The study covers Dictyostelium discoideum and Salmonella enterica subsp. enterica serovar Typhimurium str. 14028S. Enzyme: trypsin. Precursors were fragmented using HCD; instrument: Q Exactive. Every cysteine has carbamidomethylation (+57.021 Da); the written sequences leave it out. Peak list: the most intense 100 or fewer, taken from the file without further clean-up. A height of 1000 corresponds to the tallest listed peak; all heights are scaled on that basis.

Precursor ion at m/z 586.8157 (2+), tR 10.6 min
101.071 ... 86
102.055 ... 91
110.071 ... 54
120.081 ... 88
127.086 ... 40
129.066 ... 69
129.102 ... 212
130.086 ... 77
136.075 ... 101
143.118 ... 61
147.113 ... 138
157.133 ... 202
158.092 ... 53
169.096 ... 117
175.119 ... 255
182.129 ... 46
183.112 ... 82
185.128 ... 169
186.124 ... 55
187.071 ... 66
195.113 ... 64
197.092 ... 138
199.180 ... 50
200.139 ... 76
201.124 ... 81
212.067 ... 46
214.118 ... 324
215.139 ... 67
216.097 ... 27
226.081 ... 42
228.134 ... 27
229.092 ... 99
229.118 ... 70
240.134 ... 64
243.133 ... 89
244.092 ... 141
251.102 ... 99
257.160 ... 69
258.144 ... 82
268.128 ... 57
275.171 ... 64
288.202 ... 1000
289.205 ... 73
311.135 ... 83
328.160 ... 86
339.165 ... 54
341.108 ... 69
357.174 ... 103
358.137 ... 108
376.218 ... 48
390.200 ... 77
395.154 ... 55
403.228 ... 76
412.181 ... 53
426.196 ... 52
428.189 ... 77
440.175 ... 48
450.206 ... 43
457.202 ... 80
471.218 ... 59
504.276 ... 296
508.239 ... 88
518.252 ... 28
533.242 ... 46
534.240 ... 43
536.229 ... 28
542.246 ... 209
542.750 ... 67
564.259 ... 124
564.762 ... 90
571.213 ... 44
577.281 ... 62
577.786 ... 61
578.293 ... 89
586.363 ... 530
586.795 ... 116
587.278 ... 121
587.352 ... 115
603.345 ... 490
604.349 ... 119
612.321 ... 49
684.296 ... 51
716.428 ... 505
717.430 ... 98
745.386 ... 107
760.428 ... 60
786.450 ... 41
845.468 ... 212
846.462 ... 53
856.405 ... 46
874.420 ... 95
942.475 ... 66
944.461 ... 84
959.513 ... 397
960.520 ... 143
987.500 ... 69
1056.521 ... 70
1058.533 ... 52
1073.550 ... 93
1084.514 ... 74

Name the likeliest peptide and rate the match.
1. VNNELVTDIR | secure

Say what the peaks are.
m/z 102.055: imm. E
m/z 158.092: y1-NH3
m/z 175.119: y1
m/z 183.112: VT-H2O internal
m/z 186.124: a2
m/z 197.092: b2-NH3
m/z 201.124: VT internal
m/z 214.118: b2
m/z 215.139: EL-CO internal
m/z 216.097: NE-CO internal
m/z 226.081: NE-H2O internal
m/z 229.092: NN internal
m/z 229.118: DI internal
m/z 243.133: EL internal
m/z 244.092: NE internal
m/z 288.202: y2
m/z 289.205: y2 iso1
m/z 311.135: b3-NH3
m/z 328.160: b3
m/z 339.165: NEL-H2O internal
m/z 357.174: NEL internal
m/z 358.137: NNE internal
m/z 403.228: y3
m/z 440.175: b4-NH3
m/z 457.202: b4
m/z 471.218: NNEL internal
m/z 504.276: y4
m/z 603.345: y5
m/z 604.349: y5 iso1
m/z 716.428: y6
m/z 717.430: y6 iso1
m/z 845.468: y7
m/z 959.513: y8
m/z 960.520: y8 iso1
m/z 1056.521: y9-NH3
m/z 1073.550: y9

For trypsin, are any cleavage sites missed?
No missed sites.

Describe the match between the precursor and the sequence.
That is an error of -2.4 ppm, since the calculated m/z is 586.8171.